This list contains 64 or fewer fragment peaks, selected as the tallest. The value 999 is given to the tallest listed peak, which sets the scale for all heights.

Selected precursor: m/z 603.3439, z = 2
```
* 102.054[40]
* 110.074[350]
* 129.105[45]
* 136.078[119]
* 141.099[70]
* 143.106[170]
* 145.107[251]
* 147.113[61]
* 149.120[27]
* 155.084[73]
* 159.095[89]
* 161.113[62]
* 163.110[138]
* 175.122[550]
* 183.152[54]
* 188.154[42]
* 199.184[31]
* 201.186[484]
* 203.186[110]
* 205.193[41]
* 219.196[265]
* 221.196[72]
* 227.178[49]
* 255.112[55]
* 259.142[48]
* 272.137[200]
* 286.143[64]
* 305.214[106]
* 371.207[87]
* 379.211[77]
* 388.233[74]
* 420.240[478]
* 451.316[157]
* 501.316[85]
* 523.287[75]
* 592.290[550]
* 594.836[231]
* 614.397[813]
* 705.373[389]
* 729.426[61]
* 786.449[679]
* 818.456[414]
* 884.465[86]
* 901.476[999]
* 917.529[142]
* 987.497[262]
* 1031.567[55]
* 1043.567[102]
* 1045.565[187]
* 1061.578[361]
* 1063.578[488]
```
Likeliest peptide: [iTRAQ8plex]-DGDLLVNR, 99%
Modified residues: an iTRAQ 8-plex tag on the N-terminus; Explained intensity: 48%; Backbone bonds with an ion: 7 of 7; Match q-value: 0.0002; Precursor neutral mass: 1204.673 Da; Stretches of unproven order: none
Explained peaks:
m/z 614.397: y5
m/z 786.449: y7
m/z 175.122: y1
m/z 592.290: b3
m/z 420.240: b1
m/z 818.456: b5
m/z 705.373: b4
m/z 594.836: parent-NH3++
m/z 272.137: y2-NH3
m/z 917.529: b6
m/z 305.214: cleaved tag
m/z 371.207: y3-NH3
m/z 501.316: y4
m/z 388.233: y3
m/z 286.143: internal-GDL
m/z 729.426: y6
m/z 1031.567: b7
m/z 227.178: internal-LL

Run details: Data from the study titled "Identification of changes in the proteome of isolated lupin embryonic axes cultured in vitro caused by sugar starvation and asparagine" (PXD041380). Species in the dataset: Lupinus albus and Lupinus mutabilis. Sample details: material: embryonic axes; time: 96 h in vitro culture; medium: Heller medium. The enzyme used for digestion was trypsin. Which instrument? Q Exactive.